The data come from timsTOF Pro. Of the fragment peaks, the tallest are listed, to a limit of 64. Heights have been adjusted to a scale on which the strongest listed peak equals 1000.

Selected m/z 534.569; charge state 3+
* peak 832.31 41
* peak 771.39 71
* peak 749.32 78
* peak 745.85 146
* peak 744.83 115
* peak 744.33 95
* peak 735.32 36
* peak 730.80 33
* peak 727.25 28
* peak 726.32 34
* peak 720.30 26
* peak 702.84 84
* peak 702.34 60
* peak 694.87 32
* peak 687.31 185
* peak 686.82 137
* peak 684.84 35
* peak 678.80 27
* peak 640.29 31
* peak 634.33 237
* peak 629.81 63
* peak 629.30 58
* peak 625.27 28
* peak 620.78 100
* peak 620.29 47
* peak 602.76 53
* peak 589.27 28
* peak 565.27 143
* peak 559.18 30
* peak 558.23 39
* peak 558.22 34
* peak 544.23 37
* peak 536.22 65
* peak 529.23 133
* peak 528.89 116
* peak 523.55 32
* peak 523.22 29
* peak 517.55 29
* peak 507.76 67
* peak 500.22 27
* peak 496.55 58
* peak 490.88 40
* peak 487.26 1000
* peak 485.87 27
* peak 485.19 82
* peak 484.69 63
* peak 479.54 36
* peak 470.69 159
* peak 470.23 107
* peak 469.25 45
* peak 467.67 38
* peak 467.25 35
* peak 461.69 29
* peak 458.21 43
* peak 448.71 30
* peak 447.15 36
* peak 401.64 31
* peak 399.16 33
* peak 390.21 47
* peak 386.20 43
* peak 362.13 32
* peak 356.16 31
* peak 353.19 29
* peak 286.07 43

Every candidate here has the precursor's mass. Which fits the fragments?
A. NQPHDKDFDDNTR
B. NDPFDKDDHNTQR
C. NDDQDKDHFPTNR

(C)
Matching the b and y ions to the spectrum gives 2 for A, 2 for B and 12 for C.

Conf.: almost certain, 99%
Interpreted peaks:
- 487.26: y4
- 634.33: y5
- 687.31: y11++ iso1
- 565.27: y9++
- 686.82: y11++
- 529.23: p-NH3+++ iso1
- 528.89: p-NH3+++
- 744.83: y12++ iso1
- 470.23: y4-NH3
- 620.78: y10-NH3++
- 744.33: y12++
- 771.39: y6
- 507.76: y8++
- 484.69: b8++
- 629.81: y10++ iso1
- 496.55: y12+++
- 629.30: y10++
- 620.29: y10-H2O++
- 390.21: y3
- 469.25: y4-H2O
- 386.20: y6++
- 458.21: y11+++
- 735.32: y12-H2O++
- 558.22: b9++